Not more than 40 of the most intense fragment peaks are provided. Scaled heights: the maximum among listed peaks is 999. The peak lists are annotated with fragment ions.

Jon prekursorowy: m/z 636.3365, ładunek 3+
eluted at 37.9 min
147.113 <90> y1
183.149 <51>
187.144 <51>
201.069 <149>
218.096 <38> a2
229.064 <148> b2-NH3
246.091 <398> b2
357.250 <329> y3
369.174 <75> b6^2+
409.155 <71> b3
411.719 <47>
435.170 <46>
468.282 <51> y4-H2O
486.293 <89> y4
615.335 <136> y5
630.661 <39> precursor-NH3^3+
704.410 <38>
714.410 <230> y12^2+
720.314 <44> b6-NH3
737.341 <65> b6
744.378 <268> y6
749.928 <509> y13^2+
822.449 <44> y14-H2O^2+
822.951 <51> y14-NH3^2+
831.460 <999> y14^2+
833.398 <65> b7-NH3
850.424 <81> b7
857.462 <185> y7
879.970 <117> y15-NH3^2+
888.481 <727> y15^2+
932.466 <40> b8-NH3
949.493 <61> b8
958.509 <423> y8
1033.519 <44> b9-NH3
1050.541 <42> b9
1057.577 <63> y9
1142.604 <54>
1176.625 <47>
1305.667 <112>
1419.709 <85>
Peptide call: MNYATRIVTLEEEPIK
Chance of being right: 99%
Elemental formula: C84H139N21O27S | Cleavages seen: 13 of 15 | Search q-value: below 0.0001 | Organism: Homo sapiens | Precursor neutral mass: 1905.988 Da | Order not fixed by the main ion series: T5-R6, P14-I15

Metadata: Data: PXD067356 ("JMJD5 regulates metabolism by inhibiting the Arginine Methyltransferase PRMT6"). The study's record names Homo sapiens and Mus musculus. Sample conditions: genotype: JMJD5 wild type. Proteolysis: trypsin. Instrument: Orbitrap Fusion Lumos; fragmentation: HCD.